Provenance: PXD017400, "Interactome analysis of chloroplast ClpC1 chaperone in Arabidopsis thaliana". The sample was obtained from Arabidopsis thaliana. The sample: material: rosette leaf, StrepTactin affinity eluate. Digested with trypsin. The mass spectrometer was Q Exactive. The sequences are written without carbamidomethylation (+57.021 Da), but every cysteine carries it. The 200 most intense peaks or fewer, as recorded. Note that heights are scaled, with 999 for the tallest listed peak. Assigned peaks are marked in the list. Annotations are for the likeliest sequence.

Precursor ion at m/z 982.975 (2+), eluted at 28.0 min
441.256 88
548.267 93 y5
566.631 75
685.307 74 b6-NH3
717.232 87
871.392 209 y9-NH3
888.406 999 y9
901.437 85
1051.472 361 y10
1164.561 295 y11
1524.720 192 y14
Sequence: AQQICTVLYPGDATENGK, 90%
Modifications: only the fixed ones | Chemical formula: C83H133N23O30S | Calculated monoisotopic mass: 1963.9309 Da | Backbone bonds with an ion: 5 of 17 | Neutral mass: 1963.935 Da